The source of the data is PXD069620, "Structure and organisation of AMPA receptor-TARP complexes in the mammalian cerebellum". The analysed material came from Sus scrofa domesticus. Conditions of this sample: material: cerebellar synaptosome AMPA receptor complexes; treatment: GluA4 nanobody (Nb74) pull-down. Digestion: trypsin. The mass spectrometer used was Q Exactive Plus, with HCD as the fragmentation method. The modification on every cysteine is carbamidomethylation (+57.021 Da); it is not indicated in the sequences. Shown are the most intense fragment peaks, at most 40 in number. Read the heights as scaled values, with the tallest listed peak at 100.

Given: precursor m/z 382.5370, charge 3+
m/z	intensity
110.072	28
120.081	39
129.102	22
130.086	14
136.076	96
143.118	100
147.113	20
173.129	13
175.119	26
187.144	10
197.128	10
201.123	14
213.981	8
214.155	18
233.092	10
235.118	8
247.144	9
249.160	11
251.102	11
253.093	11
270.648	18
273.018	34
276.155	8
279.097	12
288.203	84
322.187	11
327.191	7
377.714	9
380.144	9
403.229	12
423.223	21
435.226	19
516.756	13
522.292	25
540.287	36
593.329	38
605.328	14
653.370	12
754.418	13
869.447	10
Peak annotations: 175.12 [y1], 288.20 [y2], 403.23 [y3], 540.29 [y4], 270.65 [y4(2+)], 653.37 [y5], 327.19 [y5(2+)], 754.42 [y6], 377.71 [y6(2+)], 869.45 [y7], 435.23 [y7(2+)], 516.76 [y8(2+)], 249.16 [a2], 251.10 [internal-YD-CO], 253.09 [internal-HD], 279.10 [internal-YD], 380.14 [internal-YDT], 110.07 [immonium H], 136.08 [immonium Y]
Proposed peptide: IYDTIHDIR (confidence 0.99)
PTMs: none
Chemical formula: C51H80N14O16
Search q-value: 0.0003
Observed mass: 1144.589 Da